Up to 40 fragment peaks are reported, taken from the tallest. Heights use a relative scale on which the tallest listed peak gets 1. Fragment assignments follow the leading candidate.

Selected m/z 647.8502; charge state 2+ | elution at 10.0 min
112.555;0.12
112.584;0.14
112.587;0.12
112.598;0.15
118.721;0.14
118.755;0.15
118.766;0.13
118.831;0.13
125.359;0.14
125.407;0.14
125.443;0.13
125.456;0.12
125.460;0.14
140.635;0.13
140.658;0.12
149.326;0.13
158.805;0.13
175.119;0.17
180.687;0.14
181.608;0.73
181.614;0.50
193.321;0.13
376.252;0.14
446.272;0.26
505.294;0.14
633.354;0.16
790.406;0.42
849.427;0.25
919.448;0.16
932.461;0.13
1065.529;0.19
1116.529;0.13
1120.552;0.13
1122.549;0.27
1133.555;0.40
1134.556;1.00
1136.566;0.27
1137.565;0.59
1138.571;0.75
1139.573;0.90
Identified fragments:
| m/z | ion |
|---|---|
| 790.406 | y8 |
| 446.272 | y4 |
| 849.427 | b6 |
| 175.119 | y1 |
| 919.448 | y9 |
| 633.354 | b4 |
| 505.294 | b2 |
| 376.252 | b1 |
| 932.461 | b7-H2O |
Potential peptides:
1. [+304.2071]-AEAGSETLGR [99%]
PTMs: a TMTpro tag on the N-terminus
Elemental formula: C47[13C]7H92N14[15N]2O20
Calculated monoisotopic mass: 1293.6849 Da
From protein: Protein TASOR 2 (TASOR2, Q5VWN6)
Location: 1803-1812
Organism: Homo sapiens
Order taken from the database: A3-G4, S5-E6, T7-G9

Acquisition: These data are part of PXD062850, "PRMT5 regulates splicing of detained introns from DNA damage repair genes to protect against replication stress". The sample under study is from Homo sapiens. Sample conditions: material: Merkel cell carcinoma cells. Protease used: trypsin. Measured on Orbitrap Eclipse (HCD).